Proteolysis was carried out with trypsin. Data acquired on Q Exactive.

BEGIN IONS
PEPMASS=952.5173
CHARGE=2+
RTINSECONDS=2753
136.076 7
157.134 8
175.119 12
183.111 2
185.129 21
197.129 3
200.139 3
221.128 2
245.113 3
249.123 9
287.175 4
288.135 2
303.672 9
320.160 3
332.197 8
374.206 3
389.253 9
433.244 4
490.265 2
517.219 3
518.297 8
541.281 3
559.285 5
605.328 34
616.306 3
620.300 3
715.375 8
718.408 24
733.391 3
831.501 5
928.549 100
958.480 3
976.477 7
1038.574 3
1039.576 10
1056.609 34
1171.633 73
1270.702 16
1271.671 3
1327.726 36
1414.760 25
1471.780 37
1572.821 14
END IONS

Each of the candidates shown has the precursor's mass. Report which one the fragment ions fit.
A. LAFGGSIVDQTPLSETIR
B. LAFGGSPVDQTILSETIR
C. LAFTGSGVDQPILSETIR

C: LAFTGSGVDQPILSETIR. Matched b and y ions stand at 8 for A, 9 for B and 20 for C.

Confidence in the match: almost certain, 99%
Fragment ions: 157.134 a2; 175.119 y1; 185.129 b2; 221.128 internal FT-CO; 249.123 internal FT; 320.160 internal AFT; 332.197 b3; 389.253 y3; 433.244 b4; 490.265 b5; 518.297 y4; 559.285 b6-H2O; 605.328 y5; 616.306 b7-H2O; 715.375 b8-H2O; 718.408 y6; 733.391 b8; 831.501 y7; 928.549 y8; 976.477 b10; 1039.576 y9-NH3; 1056.609 y9; 1171.633 y10; 1270.702 y11; 1327.726 y12; 1414.760 y13; 1471.780 y14; 1572.821 y15